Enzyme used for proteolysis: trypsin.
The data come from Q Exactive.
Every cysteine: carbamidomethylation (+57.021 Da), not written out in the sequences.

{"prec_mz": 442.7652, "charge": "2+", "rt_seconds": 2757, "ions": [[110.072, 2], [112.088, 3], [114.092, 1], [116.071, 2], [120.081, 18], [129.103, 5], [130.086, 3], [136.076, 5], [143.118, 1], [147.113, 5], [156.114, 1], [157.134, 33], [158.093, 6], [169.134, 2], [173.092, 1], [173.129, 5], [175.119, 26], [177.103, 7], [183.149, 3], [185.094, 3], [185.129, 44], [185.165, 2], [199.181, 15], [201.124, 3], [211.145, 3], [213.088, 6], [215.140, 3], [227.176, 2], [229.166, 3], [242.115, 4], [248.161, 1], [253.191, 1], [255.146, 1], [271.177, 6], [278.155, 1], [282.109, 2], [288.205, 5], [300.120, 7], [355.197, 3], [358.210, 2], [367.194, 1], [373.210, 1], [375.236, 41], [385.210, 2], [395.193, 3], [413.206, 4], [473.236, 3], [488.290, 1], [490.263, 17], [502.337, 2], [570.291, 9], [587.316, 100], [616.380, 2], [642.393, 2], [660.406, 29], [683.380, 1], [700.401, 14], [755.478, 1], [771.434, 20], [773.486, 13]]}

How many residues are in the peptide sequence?
A total of 8 residues.

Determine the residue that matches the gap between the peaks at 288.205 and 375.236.
Here the gap is 87.031, a match for serine (S) with its residue mass of 87.032.

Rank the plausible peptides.
  IALPDSLR (almost certain, 99%)

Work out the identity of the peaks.
112.088 [imm R-NH3], 157.134 [a2], 158.093 [y1-NH3], 173.129 [internal SL-CO], 175.119 [y1], 183.149 [internal LP-CO], 185.094 [internal PD-CO], 185.129 [b2], 201.124 [internal SL], 211.145 [internal LP], 213.088 [internal PD], 271.177 [y2-NH3], 282.109 [internal PDS-H2O], 288.205 [y2], 300.120 [internal PDS], 358.210 [y3-NH3], 375.236 [y3], 413.206 [internal LPDS], 473.236 [y4-NH3], 490.263 [y4], 570.291 [y5-NH3], 587.316 [y5], 683.380 [y6-NH3], 700.401 [y6], 771.434 [y7]

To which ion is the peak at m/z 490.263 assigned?
That peak, m/z 490.263, is y4: the last 4 residues (DSLR), charge 1+.